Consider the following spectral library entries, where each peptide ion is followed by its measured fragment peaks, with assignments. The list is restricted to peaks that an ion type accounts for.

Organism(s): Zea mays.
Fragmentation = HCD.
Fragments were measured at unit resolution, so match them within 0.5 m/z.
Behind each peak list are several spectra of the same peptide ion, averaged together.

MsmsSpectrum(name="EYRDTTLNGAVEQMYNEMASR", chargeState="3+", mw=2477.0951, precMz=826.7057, ms2=[(175.2, 277, "y1"), (333.3, 213, "y3"), (464.3, 291, "y4"), (526.0, 375, "b9^2"), (552.5, 188, "b10-18^2"), (564.4, 50, "b4"), (593.4, 220, "y5"), (648.4, 30, "b5-17"), (690.4, 67, "y6-17"), (707.4, 505, "y6"), (708.4, 146, "y6+i"), (730.5, 90, "b13-18^2"), (748.5, 107, "b6-18"), (749.5, 50, "b6-18+i"), (766.4, 120, "b6"), (870.5, 999, "y7"), (871.5, 399, "y7+i"), (879.6, 231, "b7"), (880.6, 106, "b7+i"), (975.6, 44, "b8-18"), (984.5, 48, "y8-17"), (993.6, 180, "b8"), (994.5, 115, "b8+i"), (1001.5, 678, "y8"), (1002.5, 327, "y8+i"), (1032.6, 59, "b9-18"), (1050.6, 218, "b9"), (1051.6, 104, "b9+i"), (1093.6, 290, "y19^2"), (1103.6, 81, "b10-18"), (1104.6, 140, "b10-17"), (1111.6, 64, "y9-18"), (1112.5, 214, "y9-17"), (1121.6, 722, "b10"), (1122.6, 380, "b10+i"), (1129.6, 491, "y9"), (1130.6, 249, "y9+i"), (1220.7, 304, "b11"), (1221.7, 153, "b11+i"), (1240.6, 106, "y10-18"), (1241.6, 124, "y10-17"), (1258.6, 605, "y10"), (1259.6, 333, "y10+i"), (1349.7, 170, "b12"), (1350.7, 113, "b12+i"), (1357.7, 172, "y11"), (1358.7, 114, "y11+i"), (1477.8, 64, "b13")])
Estimated probability: 0.99